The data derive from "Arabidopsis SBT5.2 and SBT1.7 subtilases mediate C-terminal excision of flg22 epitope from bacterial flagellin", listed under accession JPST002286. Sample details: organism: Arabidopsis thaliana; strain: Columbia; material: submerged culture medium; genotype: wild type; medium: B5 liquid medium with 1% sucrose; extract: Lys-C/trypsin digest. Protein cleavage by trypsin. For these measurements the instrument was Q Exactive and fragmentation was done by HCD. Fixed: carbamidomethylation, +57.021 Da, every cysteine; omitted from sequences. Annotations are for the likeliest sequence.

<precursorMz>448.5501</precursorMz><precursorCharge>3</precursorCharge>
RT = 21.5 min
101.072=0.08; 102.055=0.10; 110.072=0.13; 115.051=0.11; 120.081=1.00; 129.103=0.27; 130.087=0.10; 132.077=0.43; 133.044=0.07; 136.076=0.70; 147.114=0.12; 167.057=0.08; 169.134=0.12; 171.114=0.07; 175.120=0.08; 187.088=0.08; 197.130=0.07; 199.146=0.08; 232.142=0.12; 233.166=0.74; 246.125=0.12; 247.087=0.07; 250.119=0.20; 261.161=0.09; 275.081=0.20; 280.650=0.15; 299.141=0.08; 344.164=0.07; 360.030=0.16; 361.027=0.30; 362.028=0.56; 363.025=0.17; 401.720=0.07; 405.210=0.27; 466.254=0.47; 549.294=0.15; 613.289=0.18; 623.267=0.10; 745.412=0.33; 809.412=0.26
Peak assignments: {"175.120": "y1 +R", "232.142": "y2 +G", "466.254": "y4 +PH", "613.289": "y5 +M[Oxidation]", "809.412": "y7 +PV", "405.210": "y7 2+", "261.161": "b2 +FI", "549.294": "y5-CH4SO", "745.412": "y7-CH4SO", "233.166": "a2", "344.164": "int(PVM[Oxidation])", "110.072": "H immonium", "120.081": "F immonium", "133.044": "C(cam) immonium"}
Candidate: FINCPVM[Oxidation]PHGR [very high, 99%]
Modifications: oxidation on M7
Elemental formula: C58H90N18O15S2
Theoretical neutral mass: 1342.6274 Da
Cleavages seen: 6 of 10
Neutral mass: 1342.628 Da